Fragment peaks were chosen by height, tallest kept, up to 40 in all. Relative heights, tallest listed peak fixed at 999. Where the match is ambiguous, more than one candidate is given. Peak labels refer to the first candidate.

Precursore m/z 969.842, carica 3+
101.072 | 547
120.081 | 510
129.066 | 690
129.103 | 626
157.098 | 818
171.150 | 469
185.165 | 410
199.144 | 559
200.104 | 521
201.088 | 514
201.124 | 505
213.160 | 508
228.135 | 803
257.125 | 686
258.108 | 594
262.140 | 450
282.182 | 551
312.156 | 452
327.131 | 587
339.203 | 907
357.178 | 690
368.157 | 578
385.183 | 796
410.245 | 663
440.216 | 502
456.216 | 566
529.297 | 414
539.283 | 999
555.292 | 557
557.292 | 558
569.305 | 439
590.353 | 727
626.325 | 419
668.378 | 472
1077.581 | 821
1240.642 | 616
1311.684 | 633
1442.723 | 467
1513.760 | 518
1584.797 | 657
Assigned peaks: y2 +DK at 262.14 | y5 +TKV at 590.35 | y10 at 1077.58 | y11 +Y at 1240.64 | y12 +A at 1311.68 | y13 +M at 1442.72 | y14 +A at 1513.76 | y15 +A at 1584.80 | b2 +VG at 157.10 | b3 +A at 228.14 | b4 +E at 357.18 | b6 +SI at 557.29 | a2 at 129.10 | a6 at 529.30 | internal-GAQ at 257.13 | internal-GAE at 258.11 | immonium Q at 101.07
Call: VGAESIVLAGGAQAVAAMAYGTESITKVDK 0.90
Mods: none | Formula: C126H211N33O43S | Explained intensity: 45% | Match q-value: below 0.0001 | From protein: Histidine biosynthesis trifunctional protein (his-3, P07685) | Neutral mass: 2906.504 Da

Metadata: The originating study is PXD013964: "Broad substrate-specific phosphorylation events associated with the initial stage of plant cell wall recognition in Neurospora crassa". Sample origin: Neurospora crassa. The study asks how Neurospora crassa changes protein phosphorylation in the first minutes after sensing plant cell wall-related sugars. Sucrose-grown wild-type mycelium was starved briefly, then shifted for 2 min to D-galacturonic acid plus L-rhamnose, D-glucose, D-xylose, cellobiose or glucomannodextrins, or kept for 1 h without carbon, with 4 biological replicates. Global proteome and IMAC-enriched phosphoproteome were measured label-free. Sample conditions: strain: FGSC 2489; genotype: wild type; medium: Vogel's salts, pre-grown on 2% sucrose; treatment: D-galacturonic acid + L-rhamnose; dose: 1 mM each; time: 2 minute. Proteolytic enzyme: trypsin. The spectra were recorded on Q Exactive.